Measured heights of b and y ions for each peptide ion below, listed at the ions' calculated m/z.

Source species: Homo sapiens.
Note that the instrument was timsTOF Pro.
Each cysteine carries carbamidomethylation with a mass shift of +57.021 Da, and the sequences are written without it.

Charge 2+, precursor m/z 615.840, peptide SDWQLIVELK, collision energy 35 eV
260.197	370	y2+
389.146	250	b3+
389.239	294	y3+
488.308	999	y4+
517.204	227	b4+
601.392	366	y5+
630.288	245	b5+
714.476	450	y6+
842.535	241	y7+
1028.614	201	y8+

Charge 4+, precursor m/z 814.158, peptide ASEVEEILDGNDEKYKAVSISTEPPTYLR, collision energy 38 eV
373.713	686	y6++
387.187	572	b4+
451.266	275	y3+
552.314	259	y4+
645.273	427	b6+
649.367	999	y5+
746.420	535	y6+
758.357	513	b7+
871.441	135	b8+
875.462	330	y7+
976.510	238	y8+
986.468	135	b9+
995.984	626	b18++
1063.542	270	y9+
1176.626	49	y10+

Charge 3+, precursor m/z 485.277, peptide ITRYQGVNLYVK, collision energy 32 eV
246.181	456	y2+
371.240	524	b3+
396.734	136	y7++
409.245	330	y3+
522.329	398	y4+
620.346	369	y10++
636.372	771	y5+
662.362	359	b5+
670.870	315	y11++
719.383	999	b6+
735.440	107	y6+
792.461	466	y7+
818.452	441	b7+
932.495	155	b8+
1083.583	116	y9+

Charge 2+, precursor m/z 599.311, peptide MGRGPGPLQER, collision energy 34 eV
345.170	780	b3+
432.220	675	y3+
556.266	683	b6+
642.357	999	y5+
766.403	561	b8+
796.431	438	y7+
853.453	762	y8+
894.461	657	b9+
1023.504	762	b10+

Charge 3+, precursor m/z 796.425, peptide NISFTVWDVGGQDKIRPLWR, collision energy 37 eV
315.166	641	b3+
484.811	754	y7++
563.282	320	b5+
571.335	446	y4+
662.351	421	b6+
663.375	289	y11++
712.910	446	y12++
770.423	427	y13++
840.520	113	y6+
863.463	641	y14++
912.997	779	y15++
963.521	364	y16++
968.615	515	y7+
1037.055	465	y17++
1062.526	446	b9+
1080.571	999	y18++

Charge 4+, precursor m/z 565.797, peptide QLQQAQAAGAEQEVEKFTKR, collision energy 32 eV
370.208	762	b3+
404.262	686	y3+
498.267	423	b4+
551.330	999	y4+
679.425	711	y5+
682.862	660	y11++
697.363	330	b6+
711.373	550	y12++
746.891	830	y13++
782.410	762	y14++
808.468	847	y6+
1036.579	415	y8+
1452.708	643	b14+